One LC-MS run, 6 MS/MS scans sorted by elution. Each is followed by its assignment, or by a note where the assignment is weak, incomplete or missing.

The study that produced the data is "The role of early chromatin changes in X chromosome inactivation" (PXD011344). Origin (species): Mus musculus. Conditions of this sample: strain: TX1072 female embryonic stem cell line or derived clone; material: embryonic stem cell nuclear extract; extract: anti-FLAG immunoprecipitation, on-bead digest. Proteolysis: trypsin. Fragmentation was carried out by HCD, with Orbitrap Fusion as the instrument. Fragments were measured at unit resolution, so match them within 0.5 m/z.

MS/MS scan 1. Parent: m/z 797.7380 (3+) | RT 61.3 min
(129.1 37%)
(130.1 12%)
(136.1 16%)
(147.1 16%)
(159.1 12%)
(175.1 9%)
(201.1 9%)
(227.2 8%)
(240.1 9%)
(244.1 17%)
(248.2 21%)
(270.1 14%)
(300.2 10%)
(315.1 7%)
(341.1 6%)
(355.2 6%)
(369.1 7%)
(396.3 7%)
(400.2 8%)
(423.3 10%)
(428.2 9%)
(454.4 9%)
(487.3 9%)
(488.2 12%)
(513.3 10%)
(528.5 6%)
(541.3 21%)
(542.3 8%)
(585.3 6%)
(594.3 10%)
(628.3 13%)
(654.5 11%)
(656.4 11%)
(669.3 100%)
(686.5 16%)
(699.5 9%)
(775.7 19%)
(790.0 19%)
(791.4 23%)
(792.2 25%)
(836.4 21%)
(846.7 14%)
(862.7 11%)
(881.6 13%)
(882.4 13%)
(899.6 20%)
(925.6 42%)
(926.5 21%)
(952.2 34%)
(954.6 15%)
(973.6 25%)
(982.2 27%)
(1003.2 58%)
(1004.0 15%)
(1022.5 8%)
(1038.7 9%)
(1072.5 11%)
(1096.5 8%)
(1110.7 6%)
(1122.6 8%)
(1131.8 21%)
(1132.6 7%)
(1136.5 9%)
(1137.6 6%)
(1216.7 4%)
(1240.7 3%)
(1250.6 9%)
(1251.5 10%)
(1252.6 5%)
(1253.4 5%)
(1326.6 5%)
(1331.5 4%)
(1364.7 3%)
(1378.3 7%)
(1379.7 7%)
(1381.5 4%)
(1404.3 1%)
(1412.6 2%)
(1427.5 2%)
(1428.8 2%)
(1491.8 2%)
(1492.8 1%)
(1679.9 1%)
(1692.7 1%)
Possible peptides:
1) KDALLSALSIQNYHLECNETK at M+1 [0.50]
2) KDALLSALSIQN[Deamidated]YHLECNETK [0.25]
3) KDALLSALSIQ[Deamidated]NYHLECNETK [0.15]
Neutral mass: 2390.192 Da (M+1 peak)
Fragment assignments (first sequence): 129.1 [y1-H2O] | 136.1 [Imm-Y] | 147.1 [y1] | 227.2 [b2-NH3] | 244.1 [b2] | 248.2 [y2] | 400.2 [a4] | 428.2 [b4] | 487.3 [y8++] | 541.3 [b5] | 542.3 [b5 M+1] | 594.3 [y5] | 628.3 [b6 or b12++] | 699.5 [b7] | 790.0 [y13++] | 791.4 [precursor-H2O+++] | 836.4 [y7] | 846.7 [y14++] | 899.6 [b9] | 925.6 [y16++] | 982.2 [y17++] | 1038.7 [y18++] | 1131.8 [y20++] | 1136.5 [y9] | 1137.6 [y9 M+1] | 1250.6 [y10] | 1491.8 [y12] | 1492.8 [y12 M+1]

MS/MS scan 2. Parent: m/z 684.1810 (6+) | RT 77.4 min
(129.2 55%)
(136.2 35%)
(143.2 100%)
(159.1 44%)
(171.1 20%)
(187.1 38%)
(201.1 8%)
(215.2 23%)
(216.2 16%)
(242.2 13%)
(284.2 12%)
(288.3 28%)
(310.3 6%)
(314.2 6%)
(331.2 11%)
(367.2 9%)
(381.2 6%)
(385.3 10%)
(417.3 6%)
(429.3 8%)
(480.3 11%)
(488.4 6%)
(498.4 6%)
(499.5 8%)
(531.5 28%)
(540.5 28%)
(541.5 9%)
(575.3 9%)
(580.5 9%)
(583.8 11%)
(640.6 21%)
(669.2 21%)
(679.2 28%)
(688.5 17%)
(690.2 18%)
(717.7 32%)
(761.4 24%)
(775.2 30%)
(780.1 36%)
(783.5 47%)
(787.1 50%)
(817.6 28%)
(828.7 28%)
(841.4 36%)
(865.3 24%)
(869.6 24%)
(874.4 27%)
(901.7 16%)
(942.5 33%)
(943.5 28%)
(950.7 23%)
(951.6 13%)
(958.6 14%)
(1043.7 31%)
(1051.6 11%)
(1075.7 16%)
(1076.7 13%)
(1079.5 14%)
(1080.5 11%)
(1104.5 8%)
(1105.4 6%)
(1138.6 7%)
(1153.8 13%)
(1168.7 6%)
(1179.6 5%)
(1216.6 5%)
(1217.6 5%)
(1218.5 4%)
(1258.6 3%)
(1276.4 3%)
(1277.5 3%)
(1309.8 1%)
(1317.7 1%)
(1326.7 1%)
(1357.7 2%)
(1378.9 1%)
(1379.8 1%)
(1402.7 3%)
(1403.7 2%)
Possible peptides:
1) GILTLKYPIEHGIITNWDDM[Oxidation]EKIWHHTFYNELR at M+1 [0.55]
2) GILTLKYPIEHGIITN[Deamidated]WDDM[Oxidation]EKIWHHTFYNELR [0.25]
Deamidation and a 13C precursor both add about 1 Da.
Neutral mass: 4099.042 Da (M+1 peak)
Fragment assignments (first sequence): 136.2 [Imm-Y] | 143.2 [a2] | 159.1 [Imm-W] | 171.1 [b2] | 284.2 [b3] | 288.3 [y2] | 367.2 [b4-H2O] | 385.3 [b4] | 417.3 [y3] | 480.3 [b5-H2O] | 498.4 [b5] | 531.5 [y4] | 540.5 [y8++] | 717.7 [y16+++] | 775.2 [b14++] | 817.6 [y18+++] | 841.4 [y6] | 869.6 [b8-NH3] | 942.5 [y7] | 1075.7 [y16++] | 1079.5 [y8] | 1080.5 [y8 M+1] | 1104.5 [y26+++] | 1168.7 [y17++] | 1216.6 [y9] | 1217.6 [y9 M+1] | 1276.4 [y19++] | 1402.7 [y10] | 1403.7 [y10 M+1]

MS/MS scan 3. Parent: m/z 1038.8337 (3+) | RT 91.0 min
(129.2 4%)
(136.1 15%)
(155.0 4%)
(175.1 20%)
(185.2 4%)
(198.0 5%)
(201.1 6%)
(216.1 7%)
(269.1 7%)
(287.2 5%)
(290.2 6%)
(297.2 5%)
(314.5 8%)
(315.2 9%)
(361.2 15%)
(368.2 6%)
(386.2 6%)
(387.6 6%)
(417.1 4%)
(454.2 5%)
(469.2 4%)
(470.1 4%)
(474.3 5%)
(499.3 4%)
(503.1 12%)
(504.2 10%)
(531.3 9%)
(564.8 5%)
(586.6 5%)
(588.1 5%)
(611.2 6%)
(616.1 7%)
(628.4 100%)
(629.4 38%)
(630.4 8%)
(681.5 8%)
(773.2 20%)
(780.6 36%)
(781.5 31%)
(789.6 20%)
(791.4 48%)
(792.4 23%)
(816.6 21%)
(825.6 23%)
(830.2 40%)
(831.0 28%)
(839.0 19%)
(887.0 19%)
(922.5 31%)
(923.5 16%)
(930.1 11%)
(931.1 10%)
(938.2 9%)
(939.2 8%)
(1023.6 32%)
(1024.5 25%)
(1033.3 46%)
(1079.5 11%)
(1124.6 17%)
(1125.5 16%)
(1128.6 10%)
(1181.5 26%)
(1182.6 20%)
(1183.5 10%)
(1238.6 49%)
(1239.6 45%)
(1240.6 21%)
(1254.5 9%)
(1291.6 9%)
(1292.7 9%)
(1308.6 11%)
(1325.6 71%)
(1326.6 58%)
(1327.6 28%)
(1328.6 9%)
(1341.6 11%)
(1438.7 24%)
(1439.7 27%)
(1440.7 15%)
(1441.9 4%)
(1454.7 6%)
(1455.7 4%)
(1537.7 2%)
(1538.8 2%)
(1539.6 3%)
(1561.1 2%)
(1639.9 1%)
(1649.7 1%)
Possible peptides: none found
Neutral mass: 3113.479 Da

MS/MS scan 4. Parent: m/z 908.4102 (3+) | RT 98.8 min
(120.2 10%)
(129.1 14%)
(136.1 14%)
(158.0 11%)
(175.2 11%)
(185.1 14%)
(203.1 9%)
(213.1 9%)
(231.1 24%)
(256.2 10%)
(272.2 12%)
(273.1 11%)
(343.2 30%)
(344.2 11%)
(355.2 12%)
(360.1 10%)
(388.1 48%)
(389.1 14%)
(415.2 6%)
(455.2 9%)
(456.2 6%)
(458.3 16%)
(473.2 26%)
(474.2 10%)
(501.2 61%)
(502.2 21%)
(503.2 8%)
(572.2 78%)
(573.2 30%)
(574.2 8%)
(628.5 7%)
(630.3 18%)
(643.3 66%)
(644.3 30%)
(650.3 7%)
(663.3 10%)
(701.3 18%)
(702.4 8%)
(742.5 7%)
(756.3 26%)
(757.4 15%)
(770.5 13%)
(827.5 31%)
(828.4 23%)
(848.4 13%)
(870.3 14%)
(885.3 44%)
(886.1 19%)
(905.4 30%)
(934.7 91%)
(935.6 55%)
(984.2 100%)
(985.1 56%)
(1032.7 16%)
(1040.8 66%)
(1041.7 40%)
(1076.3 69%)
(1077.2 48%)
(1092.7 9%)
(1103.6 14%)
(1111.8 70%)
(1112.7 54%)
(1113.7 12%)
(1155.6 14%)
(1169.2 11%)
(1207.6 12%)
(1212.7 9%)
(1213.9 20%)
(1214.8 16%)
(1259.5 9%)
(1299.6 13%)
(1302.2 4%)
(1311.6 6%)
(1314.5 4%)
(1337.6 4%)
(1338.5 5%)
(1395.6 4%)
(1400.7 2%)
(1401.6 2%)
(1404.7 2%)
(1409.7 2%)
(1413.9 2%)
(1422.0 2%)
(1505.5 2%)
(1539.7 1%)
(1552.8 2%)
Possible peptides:
1) [Carbamyl]-DDDIAALVVDNGSGMCKAGFAGDDAPR [0.35]
Neutral mass: 2722.209 Da
Fragment assignments: 120.2 [Imm-F] | 158.0 [y1-NH3] | 175.2 [y1] | 272.2 [y2] | 343.2 [y3] | 458.3 [y4] | 630.3 [y6] | 701.3 [y7] | 702.4 [y7 M+1] | 770.5 [y16++] | 827.5 [y17++] | 848.4 [y8] | 885.3 [y18++] | 905.4 [y9] | 934.7 [y19++] | 984.2 [y20++] | 1040.8 [y21++] | 1076.3 [y22++ or b22++] | 1111.8 [y23++] | 1207.6 [y12] | 1311.6 [b13-NH3] | 1338.5 [y13] | 1395.6 [y14] | 1539.7 [y16]

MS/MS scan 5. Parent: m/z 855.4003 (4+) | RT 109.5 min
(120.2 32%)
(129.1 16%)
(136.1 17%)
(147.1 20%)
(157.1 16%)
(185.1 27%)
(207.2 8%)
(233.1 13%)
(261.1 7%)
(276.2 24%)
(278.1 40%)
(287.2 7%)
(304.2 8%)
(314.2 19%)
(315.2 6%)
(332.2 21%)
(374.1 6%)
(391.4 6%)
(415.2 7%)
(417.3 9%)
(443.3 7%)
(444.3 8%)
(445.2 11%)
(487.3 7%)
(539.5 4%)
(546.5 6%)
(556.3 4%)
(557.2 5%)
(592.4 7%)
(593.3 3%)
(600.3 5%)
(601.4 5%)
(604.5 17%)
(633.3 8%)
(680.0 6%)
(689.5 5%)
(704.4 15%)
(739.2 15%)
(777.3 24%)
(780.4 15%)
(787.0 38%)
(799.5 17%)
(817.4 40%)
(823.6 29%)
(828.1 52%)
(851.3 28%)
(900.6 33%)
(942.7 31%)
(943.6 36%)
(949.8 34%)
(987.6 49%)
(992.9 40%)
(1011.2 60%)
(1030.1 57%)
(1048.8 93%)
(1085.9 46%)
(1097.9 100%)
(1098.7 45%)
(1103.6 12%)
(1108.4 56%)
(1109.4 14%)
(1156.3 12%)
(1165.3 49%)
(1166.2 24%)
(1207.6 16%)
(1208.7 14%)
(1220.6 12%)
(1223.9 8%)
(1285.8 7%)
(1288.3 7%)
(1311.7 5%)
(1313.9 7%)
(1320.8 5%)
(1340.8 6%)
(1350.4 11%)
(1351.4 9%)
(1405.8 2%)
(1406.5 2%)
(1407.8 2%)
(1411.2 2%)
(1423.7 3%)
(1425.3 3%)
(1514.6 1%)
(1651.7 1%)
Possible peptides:
1) FRCPEALFQPSFLGM[Oxidation]ES[Dehydrated]CGIHETTFNSIMK [0.15]
2) FRCPEALFQPSFLGM[Oxidation]E[Dehydrated]SCGIHETTFNSIMK [0.15]
3) FRCPEALFQPS[Dehydrated]FLGM[Oxidation]ESCGIHETTFNSIMK [0.10]
Same sequence; the site is what is uncertain.
Neutral mass: 3417.572 Da
Fragment assignments (first sequence): 120.2 [Imm-F] | 129.1 [y1-H2O] | 147.1 [y1] | 261.1 [y2-NH3] | 276.2 [a2] | 278.1 [y2] | 287.2 [b2-NH3] | 304.2 [b2] | 391.4 [y3] | 487.3 [b4-NH3] | 592.4 [y5] | 593.3 [y5 M+1] | 604.5 [y10++] | 633.3 [b5] | 689.5 [y12++] | 704.4 [b6] | 739.2 [y6] | 799.5 [b7-H2O] | 817.4 [b7] | 851.3 [precursor-H2O++++] | 943.6 [b25+++] | 1207.6 [y10] | 1208.7 [y10 M+1] | 1320.8 [y11] | 1340.8 [b24++] | 1405.8 [b12-H2O] | 1423.7 [b12]

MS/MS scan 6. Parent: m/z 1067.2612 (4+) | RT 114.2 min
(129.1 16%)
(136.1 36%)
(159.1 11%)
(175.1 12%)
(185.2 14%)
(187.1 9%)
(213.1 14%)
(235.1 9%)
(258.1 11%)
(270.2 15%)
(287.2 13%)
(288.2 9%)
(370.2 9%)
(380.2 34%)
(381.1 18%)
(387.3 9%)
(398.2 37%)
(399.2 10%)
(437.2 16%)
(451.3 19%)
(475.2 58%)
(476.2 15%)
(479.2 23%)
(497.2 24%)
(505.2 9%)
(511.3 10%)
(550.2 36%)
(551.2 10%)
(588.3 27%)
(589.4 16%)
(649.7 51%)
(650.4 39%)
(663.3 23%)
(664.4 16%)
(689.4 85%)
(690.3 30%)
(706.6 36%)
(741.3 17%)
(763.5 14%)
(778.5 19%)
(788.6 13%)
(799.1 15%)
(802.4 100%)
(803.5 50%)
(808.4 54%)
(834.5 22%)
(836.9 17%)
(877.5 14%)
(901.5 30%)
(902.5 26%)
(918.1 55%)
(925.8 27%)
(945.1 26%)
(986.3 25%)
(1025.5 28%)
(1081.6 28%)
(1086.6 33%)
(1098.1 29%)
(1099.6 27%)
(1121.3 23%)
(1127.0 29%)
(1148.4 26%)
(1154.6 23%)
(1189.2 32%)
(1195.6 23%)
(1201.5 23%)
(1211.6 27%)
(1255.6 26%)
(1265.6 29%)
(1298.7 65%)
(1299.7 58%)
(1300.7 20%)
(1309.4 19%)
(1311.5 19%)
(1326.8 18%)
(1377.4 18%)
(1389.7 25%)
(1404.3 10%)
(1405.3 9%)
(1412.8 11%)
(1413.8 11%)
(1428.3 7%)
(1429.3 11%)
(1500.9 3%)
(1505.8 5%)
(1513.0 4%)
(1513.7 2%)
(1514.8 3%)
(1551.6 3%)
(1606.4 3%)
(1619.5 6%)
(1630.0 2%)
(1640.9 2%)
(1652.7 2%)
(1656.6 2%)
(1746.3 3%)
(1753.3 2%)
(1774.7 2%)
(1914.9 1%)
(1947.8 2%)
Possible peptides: unassigned
Neutral mass: 4265.016 Da